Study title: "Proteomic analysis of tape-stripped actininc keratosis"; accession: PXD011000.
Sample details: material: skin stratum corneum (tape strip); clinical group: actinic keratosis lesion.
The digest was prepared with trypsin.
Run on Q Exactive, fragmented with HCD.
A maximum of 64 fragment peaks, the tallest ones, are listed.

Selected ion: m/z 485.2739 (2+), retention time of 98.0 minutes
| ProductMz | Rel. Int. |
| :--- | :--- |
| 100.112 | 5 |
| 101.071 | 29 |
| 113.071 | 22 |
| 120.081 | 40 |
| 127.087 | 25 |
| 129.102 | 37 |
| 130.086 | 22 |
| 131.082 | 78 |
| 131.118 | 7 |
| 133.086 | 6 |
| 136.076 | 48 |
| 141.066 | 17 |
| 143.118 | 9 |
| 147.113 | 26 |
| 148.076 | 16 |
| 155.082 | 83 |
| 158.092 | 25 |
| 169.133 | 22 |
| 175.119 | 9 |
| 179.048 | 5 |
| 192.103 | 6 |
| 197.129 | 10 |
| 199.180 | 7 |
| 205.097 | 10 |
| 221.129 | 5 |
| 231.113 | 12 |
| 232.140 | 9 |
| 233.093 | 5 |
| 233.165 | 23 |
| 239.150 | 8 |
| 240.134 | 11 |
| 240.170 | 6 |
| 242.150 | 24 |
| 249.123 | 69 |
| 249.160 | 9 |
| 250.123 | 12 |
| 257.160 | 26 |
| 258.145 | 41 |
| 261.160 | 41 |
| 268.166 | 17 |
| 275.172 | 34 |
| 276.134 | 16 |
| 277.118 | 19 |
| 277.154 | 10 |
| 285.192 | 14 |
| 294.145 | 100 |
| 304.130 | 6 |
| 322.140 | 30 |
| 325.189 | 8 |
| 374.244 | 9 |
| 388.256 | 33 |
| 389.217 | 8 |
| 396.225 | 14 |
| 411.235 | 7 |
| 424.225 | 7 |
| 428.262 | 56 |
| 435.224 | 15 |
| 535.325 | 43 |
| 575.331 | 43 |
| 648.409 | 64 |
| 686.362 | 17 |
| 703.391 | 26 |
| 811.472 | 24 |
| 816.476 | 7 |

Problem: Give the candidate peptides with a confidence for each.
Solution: {"(cam)-TYLFLQK": "probable, 85%"}

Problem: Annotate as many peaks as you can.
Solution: y1+ = 147.113 | y2+ = 275.172 | y3+ = 388.256 | y4+ = 535.325 | y4++ = 268.166 | y5+ = 648.409 | y6+ = 811.472 | b2+ = 322.140 | b3+ = 435.224 | y1-H2O+ = 129.102 | y1-NH3+ = 130.086 | y2-H2O+ = 257.160 | y2-NH3+ = 258.145 | b2-H2O+ = 304.130 | a1+ = 131.082 | a2+ = 294.145 | int(LF-CO) = 233.165 | int(LQ) = 242.150 | int(YL-CO) = 249.160 | int(LF) = 261.160 | int(YL) = 277.154 | int(LFL) = 374.244 | int(FLQ) = 389.217 | int(YLF) = 424.225 | Q immonium = 101.071 | F immonium = 120.081 | Y immonium = 136.076

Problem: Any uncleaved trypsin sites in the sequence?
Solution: There are none.